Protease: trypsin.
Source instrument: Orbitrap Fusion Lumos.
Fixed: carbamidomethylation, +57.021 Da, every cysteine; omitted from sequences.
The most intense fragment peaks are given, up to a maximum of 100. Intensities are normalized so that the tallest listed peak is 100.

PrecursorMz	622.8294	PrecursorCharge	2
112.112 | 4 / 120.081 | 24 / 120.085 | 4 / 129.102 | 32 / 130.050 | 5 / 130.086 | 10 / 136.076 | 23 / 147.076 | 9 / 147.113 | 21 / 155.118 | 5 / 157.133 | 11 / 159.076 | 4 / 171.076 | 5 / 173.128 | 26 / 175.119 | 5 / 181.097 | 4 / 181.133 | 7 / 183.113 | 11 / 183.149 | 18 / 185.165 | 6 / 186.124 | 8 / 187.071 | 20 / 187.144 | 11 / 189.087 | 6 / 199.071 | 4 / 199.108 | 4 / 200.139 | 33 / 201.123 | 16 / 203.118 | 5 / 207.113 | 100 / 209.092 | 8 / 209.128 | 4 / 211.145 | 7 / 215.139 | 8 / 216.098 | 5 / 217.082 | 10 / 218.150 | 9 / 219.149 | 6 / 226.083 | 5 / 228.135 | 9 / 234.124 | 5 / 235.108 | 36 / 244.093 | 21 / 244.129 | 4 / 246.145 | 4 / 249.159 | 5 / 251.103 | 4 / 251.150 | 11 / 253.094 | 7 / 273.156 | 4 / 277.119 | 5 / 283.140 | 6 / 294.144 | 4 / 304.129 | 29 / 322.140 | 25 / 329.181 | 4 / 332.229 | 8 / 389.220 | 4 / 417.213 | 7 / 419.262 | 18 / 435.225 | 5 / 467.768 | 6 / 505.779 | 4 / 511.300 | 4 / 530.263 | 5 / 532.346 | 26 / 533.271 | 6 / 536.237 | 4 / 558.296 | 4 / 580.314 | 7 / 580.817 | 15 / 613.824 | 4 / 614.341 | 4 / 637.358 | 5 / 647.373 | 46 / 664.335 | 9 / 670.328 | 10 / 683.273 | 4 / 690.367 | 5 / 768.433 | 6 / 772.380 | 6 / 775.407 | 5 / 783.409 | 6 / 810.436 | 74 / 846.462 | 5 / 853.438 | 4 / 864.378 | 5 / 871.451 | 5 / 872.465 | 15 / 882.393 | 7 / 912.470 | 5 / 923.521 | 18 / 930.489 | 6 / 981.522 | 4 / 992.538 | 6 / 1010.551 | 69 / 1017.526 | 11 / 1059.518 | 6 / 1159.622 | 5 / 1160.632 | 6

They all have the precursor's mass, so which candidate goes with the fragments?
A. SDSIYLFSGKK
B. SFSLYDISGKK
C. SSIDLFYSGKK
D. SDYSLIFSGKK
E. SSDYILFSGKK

Answer: B

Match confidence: confident, 99%
Ion assignments: F immonium = 120.081; y1-H2O = 129.102; y1-NH3 = 130.086; Y immonium = 136.076; y1 = 147.113; SL-CO internal = 173.128; SL-H2O internal = 183.113; GK internal = 186.124; SL internal = 201.123; a2 = 207.113; b2 = 235.108; SGK internal = 273.156; a3 = 294.144; b3-H2O = 304.129; b3 = 322.140; y3 = 332.229; b4-H2O = 417.213; y4 = 419.262; b4 = 435.225; y9++ = 505.779; y5 = 532.346; precursor-H2O++ = 613.824; y6 = 647.373; y7 = 810.436; y8 = 923.521; y9-H2O = 992.538; y9 = 1010.551